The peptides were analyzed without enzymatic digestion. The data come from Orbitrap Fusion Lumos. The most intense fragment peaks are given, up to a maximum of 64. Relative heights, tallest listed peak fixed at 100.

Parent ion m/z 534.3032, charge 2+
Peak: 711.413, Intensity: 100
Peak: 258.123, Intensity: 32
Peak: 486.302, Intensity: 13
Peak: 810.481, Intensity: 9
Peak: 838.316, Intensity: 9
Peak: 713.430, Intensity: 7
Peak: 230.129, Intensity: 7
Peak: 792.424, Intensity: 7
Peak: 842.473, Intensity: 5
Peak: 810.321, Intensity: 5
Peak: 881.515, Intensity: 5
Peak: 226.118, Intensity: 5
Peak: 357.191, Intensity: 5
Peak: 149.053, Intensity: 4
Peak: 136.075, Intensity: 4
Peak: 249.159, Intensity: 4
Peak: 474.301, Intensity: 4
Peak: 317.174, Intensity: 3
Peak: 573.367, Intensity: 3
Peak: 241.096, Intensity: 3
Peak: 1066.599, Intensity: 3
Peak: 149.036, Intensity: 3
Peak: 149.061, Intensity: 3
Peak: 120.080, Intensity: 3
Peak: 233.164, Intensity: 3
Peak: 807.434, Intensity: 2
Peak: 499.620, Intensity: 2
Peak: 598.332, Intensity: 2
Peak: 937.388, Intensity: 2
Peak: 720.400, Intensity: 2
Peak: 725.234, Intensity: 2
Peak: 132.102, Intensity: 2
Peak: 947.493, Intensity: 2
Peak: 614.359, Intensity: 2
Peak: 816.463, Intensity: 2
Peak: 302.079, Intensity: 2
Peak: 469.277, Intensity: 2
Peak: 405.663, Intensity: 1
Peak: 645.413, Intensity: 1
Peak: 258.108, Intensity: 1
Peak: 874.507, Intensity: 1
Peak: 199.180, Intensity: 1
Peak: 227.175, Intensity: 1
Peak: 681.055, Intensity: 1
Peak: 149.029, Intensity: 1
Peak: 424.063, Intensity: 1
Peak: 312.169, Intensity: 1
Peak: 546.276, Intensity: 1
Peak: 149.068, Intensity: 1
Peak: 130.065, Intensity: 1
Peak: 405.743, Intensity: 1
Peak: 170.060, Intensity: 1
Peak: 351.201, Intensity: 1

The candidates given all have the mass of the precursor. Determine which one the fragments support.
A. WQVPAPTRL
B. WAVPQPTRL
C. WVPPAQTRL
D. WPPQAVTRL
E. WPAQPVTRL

Option: B; peptide: WAVPQPTRL. b and y ions that find a matching peak: 3 for A, 9 for B, 2 for C, 2 for D and 3 for E.

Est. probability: 99%
Peak identities:
132.10: y1
486.30: y4
614.36: y5
711.41: y6
810.48: y7
405.74: y7 2+
881.52: y8
258.12: b2
357.19: b3
469.28: y4-NH3
230.13: a2
226.12: internal-PQ